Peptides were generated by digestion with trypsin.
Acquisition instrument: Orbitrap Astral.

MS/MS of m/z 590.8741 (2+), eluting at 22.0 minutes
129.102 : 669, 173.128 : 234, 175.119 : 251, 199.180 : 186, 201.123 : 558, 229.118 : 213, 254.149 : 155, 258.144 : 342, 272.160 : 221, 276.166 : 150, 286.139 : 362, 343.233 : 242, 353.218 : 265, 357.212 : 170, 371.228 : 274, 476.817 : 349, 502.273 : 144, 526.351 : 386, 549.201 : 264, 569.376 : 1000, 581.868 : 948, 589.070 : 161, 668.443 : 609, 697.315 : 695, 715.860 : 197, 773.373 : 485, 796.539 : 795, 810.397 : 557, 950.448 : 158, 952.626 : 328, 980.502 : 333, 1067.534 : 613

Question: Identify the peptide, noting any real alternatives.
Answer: EVGVKVPVVVR
Estimated probability: 99%

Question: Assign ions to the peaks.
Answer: 175.119 = y1; 201.123 = a2; 229.118 = b2; 258.144 = a3; 286.139 = b3; 476.817 = y9++; 526.351 = y10++; 569.376 = y5; 581.868 = p-H2O++; 668.443 = y6; 796.539 = y7; 952.626 = y9
Another precursor seems to contribute: ISGLIYEETR (2+), giving 276.166 = y2; 371.228 = b4; 697.315 = y5; 810.397 = y6; 980.502 = y8; 1067.534 = y9